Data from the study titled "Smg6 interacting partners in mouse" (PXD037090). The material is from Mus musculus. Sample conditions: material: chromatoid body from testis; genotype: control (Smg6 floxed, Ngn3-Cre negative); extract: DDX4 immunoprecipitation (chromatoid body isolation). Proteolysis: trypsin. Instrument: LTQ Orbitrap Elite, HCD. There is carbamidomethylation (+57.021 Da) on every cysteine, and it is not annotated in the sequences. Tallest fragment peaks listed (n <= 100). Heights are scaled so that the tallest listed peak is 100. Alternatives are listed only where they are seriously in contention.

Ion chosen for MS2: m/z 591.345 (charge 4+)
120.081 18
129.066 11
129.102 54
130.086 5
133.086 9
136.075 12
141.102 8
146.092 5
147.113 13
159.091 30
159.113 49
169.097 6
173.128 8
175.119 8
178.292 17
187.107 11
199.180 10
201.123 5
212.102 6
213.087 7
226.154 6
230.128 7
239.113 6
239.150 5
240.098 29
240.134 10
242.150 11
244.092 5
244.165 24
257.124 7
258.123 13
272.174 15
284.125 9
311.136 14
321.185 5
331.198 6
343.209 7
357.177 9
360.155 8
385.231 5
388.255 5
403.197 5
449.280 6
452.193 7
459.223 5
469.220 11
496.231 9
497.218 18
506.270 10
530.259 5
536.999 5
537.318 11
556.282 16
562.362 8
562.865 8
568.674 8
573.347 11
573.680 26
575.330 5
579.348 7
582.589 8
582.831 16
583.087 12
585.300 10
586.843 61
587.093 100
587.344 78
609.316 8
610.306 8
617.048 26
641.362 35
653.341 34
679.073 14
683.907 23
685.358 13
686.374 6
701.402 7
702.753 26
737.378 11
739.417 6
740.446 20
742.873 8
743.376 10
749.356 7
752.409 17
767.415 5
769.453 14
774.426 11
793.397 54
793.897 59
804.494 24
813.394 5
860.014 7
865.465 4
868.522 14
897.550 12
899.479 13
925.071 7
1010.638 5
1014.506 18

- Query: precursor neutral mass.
  Taking the proton mass 1.00728 off the m/z and then multiplying by 4 gives 2361.351 Da.

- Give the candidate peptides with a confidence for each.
  QQAWIQKINELIKKPNVSPK - 0.99

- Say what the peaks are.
  * 129.10 = y1-H2O+
* 130.09 = y1-NH3+
* 147.11 = y1+
* 159.09 = W immonium
* 159.11 = internal VS-CO
* 169.10 = internal VS-H2O
* 187.11 = internal VS
* 212.10 = internal PN
* 226.15 = y2-H2O+
* 230.13 = internal AW-CO
* 239.11 = b2-H2O+
* 240.10 = b2-NH3+
* 242.15 = internal IQ
* 244.09 = internal NE
* 244.17 = y2+
* 257.12 = b2+
* 258.12 = internal AW
* 311.14 = b3-NH3+
* 321.19 = y6++
* 331.20 = y3+
* 357.18 = internal INE
* 385.23 = y7++
* 449.28 = y8++
* 496.23 = b4-H2O+
* 497.22 = b4-NH3+
* 562.36 = y10++
* 562.87 = y10++ M+1
* 579.35 = y15+++
* 586.84 = precursor-H2O++++
* 587.09 = precursor-NH3++++
* 587.34 = precursor-NH3++++ M+1
* 609.32 = b5-H2O+
* 617.05 = y16+++
* 641.36 = y6+
* 679.07 = y17+++
* 683.91 = y12++
* 702.75 = y18+++
* 737.38 = b6-H2O+
* 739.42 = b19+++
* 740.45 = y13++
* 769.45 = y7+
* 804.49 = y14++
* 860.01 = y15-NH3++
* 865.47 = b7-H2O+
* 868.52 = y15++
* 897.55 = y8+
* 925.07 = y16++
* 1010.64 = y9+

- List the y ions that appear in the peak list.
  y1, y2, y3, y6, y7, y8, y9, y10, y12, y13, y14, y15, y16, y17 and y18.

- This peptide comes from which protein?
  Cell growth-regulating nucleolar protein (Lyar, Q08288), residues 74 to 93.